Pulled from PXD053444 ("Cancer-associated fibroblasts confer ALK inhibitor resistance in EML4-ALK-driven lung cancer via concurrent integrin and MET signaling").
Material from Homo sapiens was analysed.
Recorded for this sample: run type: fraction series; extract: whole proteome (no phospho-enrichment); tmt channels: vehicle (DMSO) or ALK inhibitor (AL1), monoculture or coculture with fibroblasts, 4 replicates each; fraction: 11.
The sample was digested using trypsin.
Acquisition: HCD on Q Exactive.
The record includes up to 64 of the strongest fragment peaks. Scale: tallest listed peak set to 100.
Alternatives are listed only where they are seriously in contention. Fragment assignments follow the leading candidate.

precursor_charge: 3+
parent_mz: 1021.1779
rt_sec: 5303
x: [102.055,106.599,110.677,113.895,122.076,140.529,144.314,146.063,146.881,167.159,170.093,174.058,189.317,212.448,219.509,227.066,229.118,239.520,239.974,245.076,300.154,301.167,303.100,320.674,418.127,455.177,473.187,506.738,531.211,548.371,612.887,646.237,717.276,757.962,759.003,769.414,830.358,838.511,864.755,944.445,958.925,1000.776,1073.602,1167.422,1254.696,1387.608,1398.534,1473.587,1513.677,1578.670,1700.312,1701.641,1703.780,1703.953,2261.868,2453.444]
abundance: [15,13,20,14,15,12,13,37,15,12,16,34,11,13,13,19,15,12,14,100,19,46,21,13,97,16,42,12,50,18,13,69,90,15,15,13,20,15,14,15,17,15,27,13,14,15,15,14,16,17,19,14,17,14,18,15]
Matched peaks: y2 +PK[+304.2071] (548.371); b1 +[+42.0106]-M (174.058); b2 +E (303.100); b3 +D (418.127); b4 +L (531.211); b5 +D (646.237); b6 +A (717.276); b7 +L (830.358); a1 (146.063); internal LDA (300.154); internal EDLD (473.187); E immonium (102.055)
ID: [+42.0106]-MEDLDALLSDLETTTSHMPRSGAPK[+304.2071]
How sure: 90%
Alternative assignments: none
Modified residues: acetylation on the N-terminus and a TMTpro tag on K25 | Elemental formula: C123[13C]7H214N32[15N]2O46S2 | Precursor error: +1.6 ppm | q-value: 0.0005 | Stretches of unproven order: L8-A23, P24-K25